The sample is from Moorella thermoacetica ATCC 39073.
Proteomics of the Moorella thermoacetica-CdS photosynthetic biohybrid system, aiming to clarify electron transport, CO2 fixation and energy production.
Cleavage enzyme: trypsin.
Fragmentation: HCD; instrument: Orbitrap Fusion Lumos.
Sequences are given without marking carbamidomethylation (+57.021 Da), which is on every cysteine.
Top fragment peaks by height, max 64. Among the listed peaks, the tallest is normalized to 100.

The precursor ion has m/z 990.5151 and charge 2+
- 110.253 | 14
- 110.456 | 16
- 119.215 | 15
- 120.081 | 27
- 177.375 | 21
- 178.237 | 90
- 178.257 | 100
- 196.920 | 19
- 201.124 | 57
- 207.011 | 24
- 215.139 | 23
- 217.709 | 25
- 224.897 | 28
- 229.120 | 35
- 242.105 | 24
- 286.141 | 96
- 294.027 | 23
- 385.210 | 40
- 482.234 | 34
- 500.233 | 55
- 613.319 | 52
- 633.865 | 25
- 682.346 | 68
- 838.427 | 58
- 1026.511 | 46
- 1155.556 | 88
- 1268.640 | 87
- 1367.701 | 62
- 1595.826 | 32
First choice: DLGVDIVIESTGVFTDATK - 0.99
Modifications: none | Calculated mass: 1979.0099 Da | Share of listed intensity explained: 62% | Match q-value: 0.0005 | Organism: Moorella thermoacetica | Precursor neutral mass: 1979.016 Da
Fragment annotation: 120.081 imm F | 201.124 a2 | 229.120 b2 | 286.141 b3 | 385.210 b4 | 500.233 b5 | 613.319 b6 | 682.346 y6 | 838.427 y8 | 1026.511 y10 | 1155.556 y11 | 1268.640 y12 | 1367.701 y13 | 1595.826 y15